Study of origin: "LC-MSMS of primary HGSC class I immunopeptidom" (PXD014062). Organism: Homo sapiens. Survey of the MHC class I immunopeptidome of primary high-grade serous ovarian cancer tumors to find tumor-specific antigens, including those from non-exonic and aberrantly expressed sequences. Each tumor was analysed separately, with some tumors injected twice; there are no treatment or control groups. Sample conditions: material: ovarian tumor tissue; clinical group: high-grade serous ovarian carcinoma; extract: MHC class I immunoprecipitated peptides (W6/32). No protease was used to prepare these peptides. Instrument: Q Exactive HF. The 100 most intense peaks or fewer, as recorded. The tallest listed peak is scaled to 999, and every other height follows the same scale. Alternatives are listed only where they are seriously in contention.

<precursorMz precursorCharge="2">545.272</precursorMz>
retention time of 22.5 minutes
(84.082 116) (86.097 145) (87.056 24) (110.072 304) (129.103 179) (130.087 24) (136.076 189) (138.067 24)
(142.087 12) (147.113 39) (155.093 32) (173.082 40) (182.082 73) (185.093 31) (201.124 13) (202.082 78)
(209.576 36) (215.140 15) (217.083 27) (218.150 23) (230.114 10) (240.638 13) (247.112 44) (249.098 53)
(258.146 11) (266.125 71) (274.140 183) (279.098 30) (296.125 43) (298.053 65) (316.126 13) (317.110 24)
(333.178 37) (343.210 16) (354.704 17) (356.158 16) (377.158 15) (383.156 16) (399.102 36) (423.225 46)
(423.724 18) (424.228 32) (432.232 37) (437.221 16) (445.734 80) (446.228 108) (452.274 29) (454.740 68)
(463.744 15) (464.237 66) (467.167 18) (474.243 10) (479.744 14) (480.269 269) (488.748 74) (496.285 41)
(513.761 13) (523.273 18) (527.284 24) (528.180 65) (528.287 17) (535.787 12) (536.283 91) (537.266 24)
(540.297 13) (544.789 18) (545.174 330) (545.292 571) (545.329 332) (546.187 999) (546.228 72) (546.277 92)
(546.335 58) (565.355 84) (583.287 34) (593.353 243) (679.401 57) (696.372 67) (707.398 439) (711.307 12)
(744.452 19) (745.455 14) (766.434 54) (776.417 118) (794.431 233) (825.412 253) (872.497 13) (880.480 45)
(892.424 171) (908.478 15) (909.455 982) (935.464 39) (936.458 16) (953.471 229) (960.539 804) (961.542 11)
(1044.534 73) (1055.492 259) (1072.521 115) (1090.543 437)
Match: RVSHINSNY (high)
Mods: none; Calculated mass: 1088.5363 Da; Explained intensity: 25%; Bond coverage: 6 of 8; Residues whose order the peaks leave open: R1-S3
Peak annotations: 182.082 (y1) | 296.125 (y2) | 383.156 (y3) | 343.210 (b3) | 480.269 (b4) | 240.638 (b4²⁺) | 593.353 (b5) | 707.398 (b6) | 794.431 (b7) | 908.478 (b8) | 454.740 (b8²⁺) | 279.098 (y2-NH3) | 776.417 (b7-H2O) | 445.734 (b8-H2O²⁺) | 446.228 (b8-NH3²⁺) | 452.274 (a4) | 565.355 (a5) | 679.401 (a6) | 766.434 (a7) | 880.480 (a8) | 316.126 (internal NSN) | 86.097 (imm L/I) | 87.056 (imm N) | 110.072 (imm H) | 136.076 (imm Y)
Looks chimeric with: HQEIARSSY [z=2] - 266.125 (b2) | 583.287 (y5) | 696.372 (y6) | 825.412 (y7) | 909.455 (b8) | 953.471 (y8)